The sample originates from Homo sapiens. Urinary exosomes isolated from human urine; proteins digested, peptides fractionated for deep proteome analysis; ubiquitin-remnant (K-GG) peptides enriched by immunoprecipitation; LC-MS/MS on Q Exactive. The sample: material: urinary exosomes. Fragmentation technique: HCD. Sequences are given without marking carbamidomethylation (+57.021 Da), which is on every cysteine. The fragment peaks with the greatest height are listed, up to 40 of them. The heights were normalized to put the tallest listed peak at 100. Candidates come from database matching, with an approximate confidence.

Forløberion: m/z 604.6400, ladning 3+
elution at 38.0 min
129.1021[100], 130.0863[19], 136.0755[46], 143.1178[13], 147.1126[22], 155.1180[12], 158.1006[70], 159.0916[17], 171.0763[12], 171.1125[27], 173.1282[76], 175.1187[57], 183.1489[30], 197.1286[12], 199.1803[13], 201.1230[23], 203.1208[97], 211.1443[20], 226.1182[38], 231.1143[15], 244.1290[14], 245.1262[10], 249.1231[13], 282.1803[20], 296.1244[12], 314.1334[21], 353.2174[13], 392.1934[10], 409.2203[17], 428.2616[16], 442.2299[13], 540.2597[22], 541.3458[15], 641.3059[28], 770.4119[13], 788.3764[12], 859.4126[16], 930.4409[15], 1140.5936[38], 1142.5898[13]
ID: MVPTDKPLAAFTMFSR (strong, 90%)
Mods: none | Elemental formula: C82H130N20O22S2 | Intensity explained: 40% | Source protein: Lysosomal protective protein (CTSA, P10619) | Protein's organism: Homo sapiens | Measured neutral mass: 1810.898 Da | Residues the ladder does not order: M1-V2, P3-K6, P7-L8, F14-S15
Matched peaks: {"203.12": "a2", "175.12": "y1", "1140.59": "y10", "641.31": "y5", "540.26": "y4", "314.13": "internal PTD", "282.18": "internal PLA", "409.22": "y3", "859.41": "y7", "231.11": "b2", "930.44": "y8", "442.23": "internal PTDK", "353.22": "internal PLAA", "788.38": "y6", "296.12": "internal PTD-H2O", "245.13": "y2-NH3", "392.19": "y3-NH3"}